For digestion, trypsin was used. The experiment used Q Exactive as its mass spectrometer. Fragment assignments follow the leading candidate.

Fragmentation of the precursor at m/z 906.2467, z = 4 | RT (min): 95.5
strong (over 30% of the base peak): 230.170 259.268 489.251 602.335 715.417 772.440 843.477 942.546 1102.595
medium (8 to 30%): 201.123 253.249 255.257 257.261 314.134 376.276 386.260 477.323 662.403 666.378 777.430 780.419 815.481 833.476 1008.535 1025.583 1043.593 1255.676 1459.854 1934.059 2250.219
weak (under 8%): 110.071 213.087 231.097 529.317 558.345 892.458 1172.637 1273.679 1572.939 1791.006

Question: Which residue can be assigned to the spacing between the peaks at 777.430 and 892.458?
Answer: The gap is 115.028, which matches aspartate (D), residue mass 115.027.

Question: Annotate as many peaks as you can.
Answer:
internal VT	201.123
internal TE-H2O	213.087
tag ion	230.170
internal TE	231.097
y(1)+	376.276
y(2)+	477.323
b(3)+	489.251
b(4)+	602.335
y(4)+	662.403
b(5)+	715.417
b(6)+	772.440
y(5)+	777.430
a(7)+	815.481
b(7)+	843.477
y(6)+	892.458
b(8)+	942.546
b(9)-H2O+	1025.583
b(9)+	1043.593
y(8)+	1102.595
b(10)+	1172.637
b(11)-H2O+	1255.676
b(11)+	1273.679
y(9)+	1459.854
y(10)+	1572.939
y(12)+	1791.006
y(17)+	2250.219

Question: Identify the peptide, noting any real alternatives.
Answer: (+229.16)-GSDILGAVTETVSDIGSSMIK(+229.16)PIDN(+0.98)ANTK(+229.16)
Chance of being right: 98%

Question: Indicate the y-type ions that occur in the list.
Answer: y1, y2, y4, y5, y6, y8, y9, y10, y12 and y17.

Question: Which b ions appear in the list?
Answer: b3, b4, b5, b6, b7, b8, b9, b10 and b11.

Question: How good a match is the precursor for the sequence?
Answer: Expected m/z 906.2430; deviation +4.1 ppm.

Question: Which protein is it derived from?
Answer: Seed biotin-containing protein SBP65 (SBP65, Q41060, Pisum sativum), residues 447 to 475; number of other genes with the same peptide: 1.